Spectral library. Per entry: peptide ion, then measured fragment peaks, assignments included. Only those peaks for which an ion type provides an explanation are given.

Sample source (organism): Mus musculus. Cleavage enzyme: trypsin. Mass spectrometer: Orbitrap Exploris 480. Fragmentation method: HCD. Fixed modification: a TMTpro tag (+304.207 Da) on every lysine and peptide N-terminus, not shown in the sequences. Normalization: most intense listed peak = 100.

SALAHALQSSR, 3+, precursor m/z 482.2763
1053.577, Intensität 5.0 [y10]
982.539, Intensität 11.4 [y9]
869.456, Intensität 17.4 [y8]
798.418, Intensität 26.6 [y7]
661.359, Intensität 96.6 [y6]
647.403, Intensität 100.0 [b4]
643.349, Intensität 10.0 [y6-H2O]
590.323, Intensität 55.0 [y5]
576.365, Intensität 87.3 [b3]
573.298, Intensität 5.5 [y5-NH3]
548.372, Intensität 8.9 [a3]
477.240, Intensität 29.1 [y4]
463.282, Intensität 42.2 [b2]
435.288, Intensität 10.8 [a2]
399.714, Intensität 7.3 [y7 2+]
392.733, Intensität 12.5 [b5 2+]
392.245, Intensität 21.2 [b1]
349.182, Intensität 11.7 [y3]
332.156, Intensität 6.8 [y3-NH3]
280.139, Intensität 7.2 [internal-AHA]
262.151, Intensität 8.3 [y2]
245.124, Intensität 12.0 [y2-NH3]
242.149, Intensität 5.1 [internal-LQ]
209.103, Intensität 19.6 [internal-AH]
181.108, Intensität 8.4 [internal-AH-CO]
175.118, Intensität 18.7 [y1]
158.091, Intensität 7.9 [y1-NH3]
Certainty: near certain

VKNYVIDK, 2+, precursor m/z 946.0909
1440.869, Intensität 65.3 [b7]
1325.836, Intensität 49.2 [b6]
1212.756, Intensität 88.7 [b5]
1184.758, Intensität 34.3 [a5]
1113.694, Intensität 73.7 [b4]
1085.694, Intensität 41.6 [a4]
1055.602, Intensität 48.2 [y6]
1037.591, Intensität 38.5 [y6-H2O]
950.624, Intensität 49.8 [b3]
836.581, Intensität 53.9 [b2]
778.500, Intensität 70.8 [y4]
679.429, Intensität 40.4 [y3]
566.346, Intensität 39.8 [y2]
451.319, Intensität 100.0 [y1]
404.285, Intensität 41.9 [b1]
376.286, Intensität 36.0 [a1]
305.213, Intensität 83.3 [intact tag]
Certainty: near certain